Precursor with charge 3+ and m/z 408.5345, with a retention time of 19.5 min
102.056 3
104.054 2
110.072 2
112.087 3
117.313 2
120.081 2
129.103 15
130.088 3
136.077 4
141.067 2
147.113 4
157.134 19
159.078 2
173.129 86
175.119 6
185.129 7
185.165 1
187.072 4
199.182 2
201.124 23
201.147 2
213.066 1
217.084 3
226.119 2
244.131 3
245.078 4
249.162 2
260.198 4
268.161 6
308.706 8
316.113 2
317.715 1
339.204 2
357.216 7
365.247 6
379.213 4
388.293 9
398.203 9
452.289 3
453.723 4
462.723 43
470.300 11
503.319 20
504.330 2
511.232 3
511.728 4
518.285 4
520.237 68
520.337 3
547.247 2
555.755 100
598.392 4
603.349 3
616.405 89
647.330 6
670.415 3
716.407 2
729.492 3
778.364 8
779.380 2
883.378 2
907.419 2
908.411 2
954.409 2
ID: LADEMERFGR
Confidence in the match: 99%
Lower-ranked matches: -
Molecular formula: C51H82N16O17S; Share of listed intensity explained: 48%; From protein: DUF2148 domain-containing protein (GFC01_03005, A0A6N7IMN8); Residues whose order the peaks leave open: M5-E6, F8-G9
Peak identities:
102.056 3 imm(E)
104.054 2 imm(M)
110.072 2 unknown
112.087 3 imm(R-NH3)
117.313 2 unknown
120.081 2 imm(F)
129.103 15 unknown
130.088 3 unknown
136.077 4 unknown
141.067 2 unknown
147.113 4 unknown
157.134 19 a2
159.078 2 int(AD-CO)
173.129 86 unknown
175.119 6 y1
185.129 7 b2
185.165 1 unknown
187.072 4 int(AD)
199.182 2 unknown
201.124 23 unknown
201.147 2 unknown
213.066 1 unknown
217.084 3 int(DE-CO)
226.119 2 unknown
244.131 3 unknown
245.078 4 int(DE)
249.162 2 unknown
260.198 4 unknown
268.161 6 y4++
308.706 8 unknown
316.113 2 int(ADE)
317.715 1 unknown
339.204 2 unknown
357.216 7 unknown
365.247 6 unknown
379.213 4 y3
388.293 9 unknown
398.203 9 y6++
452.289 3 unknown
453.723 4 y7-H2O++
462.723 43 y7++
470.300 11 unknown
503.319 20 unknown
504.330 2 unknown
511.232 3 y8-H2O++
511.728 4 y8-NH3++
518.285 4 y4-NH3
520.237 68 y8++
520.337 3 unknown
547.247 2 y9-NH3++
555.755 100 y9++
598.392 4 unknown
603.349 3 unknown
616.405 89 unknown
647.330 6 y5-NH3
670.415 3 unknown
716.407 2 unknown
729.492 3 unknown
778.364 8 y6-NH3
779.380 2 unknown
883.378 2 unknown
907.419 2 y7-NH3
908.411 2 unknown
954.409 2 unknown

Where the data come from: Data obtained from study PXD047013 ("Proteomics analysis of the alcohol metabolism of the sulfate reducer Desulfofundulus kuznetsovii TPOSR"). The sample is from Desulfofundulus sp. TPOSR. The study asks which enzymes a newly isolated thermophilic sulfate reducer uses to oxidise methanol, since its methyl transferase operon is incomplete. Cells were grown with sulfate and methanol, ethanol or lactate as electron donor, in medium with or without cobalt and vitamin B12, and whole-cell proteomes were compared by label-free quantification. Digestion: trypsin. Instrument: Orbitrap Exploris 480; fragmentation: HCD.